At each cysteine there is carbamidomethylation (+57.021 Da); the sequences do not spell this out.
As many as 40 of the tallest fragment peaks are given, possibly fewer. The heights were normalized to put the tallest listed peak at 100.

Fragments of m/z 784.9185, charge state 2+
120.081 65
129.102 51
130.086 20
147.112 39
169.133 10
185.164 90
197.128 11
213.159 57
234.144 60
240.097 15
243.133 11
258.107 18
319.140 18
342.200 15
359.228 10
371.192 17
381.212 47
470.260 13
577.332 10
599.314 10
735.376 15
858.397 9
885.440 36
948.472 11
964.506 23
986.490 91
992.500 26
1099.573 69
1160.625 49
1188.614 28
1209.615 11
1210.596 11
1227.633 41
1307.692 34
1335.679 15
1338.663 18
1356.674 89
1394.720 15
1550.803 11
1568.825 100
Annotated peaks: no ion series assigned
Best match: unassigned
Precursor neutral mass: 1567.822 Da

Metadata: The sample material stems from Rattus norvegicus. Experimental condition: material: bone marrow mesenchymal stem cells (lysate); pull-down: anti-IPO7 antibody; extract: immunoprecipitate. Proteins were proteolysed with trypsin. Acquisition instrument: Q Exactive. Charge deconvolution was applied to those fragments whose charge was readable.